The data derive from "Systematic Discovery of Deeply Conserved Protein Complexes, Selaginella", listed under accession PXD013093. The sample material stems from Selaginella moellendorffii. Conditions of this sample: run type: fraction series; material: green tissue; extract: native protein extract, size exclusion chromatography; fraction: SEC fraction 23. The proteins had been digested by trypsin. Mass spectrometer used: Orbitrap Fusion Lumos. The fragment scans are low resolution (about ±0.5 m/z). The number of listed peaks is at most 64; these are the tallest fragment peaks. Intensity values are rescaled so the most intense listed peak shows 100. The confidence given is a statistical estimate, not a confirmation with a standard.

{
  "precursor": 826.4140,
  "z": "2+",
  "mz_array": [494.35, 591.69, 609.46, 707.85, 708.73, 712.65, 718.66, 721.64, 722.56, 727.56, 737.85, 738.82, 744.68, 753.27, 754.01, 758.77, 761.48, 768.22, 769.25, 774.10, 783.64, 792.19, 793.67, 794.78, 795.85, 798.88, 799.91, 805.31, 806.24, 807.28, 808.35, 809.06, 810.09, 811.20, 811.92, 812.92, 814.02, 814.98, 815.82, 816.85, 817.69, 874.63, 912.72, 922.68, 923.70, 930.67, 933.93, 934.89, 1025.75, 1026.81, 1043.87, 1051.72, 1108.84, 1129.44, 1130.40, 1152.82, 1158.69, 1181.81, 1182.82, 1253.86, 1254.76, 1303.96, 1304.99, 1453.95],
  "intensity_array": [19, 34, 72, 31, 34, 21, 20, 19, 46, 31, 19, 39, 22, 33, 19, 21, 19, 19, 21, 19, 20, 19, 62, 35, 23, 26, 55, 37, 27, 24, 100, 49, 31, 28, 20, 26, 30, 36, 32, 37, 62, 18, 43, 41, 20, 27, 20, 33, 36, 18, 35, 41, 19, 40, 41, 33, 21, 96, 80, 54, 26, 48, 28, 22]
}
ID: VVTVTTEEALDW[Dioxidation]TR
Conf.: highly likely, 85%
Competing matches: none of these [less likely, 15%]
Modified residues: dioxidation on W12 | Chemical formula: C71H114N18O27 | Mass error: +2.0 ppm | Measured neutral mass: 1650.813 Da
Identified fragments: {"y3": 494.35, "y4": 609.46, "b7-H2O": 712.65, "y12-H2O^2": 718.66, "y5": 722.56, "y12^2": 727.56, "y13-H2O^2": 768.22, "y6": 793.67, "y6 iso1": 794.78, "precursor-H2O^2": 817.69, "b9-H2O": 912.72, "y7": 922.68, "y7 iso1": 923.70, "b9": 930.67, "b10-H2O": 1025.75, "b10-H2O iso1": 1026.81, "b10": 1043.87, "y8": 1051.72, "y9": 1152.82, "b11": 1158.69, "y10": 1253.86, "y10 iso1": 1254.76, "y12": 1453.95}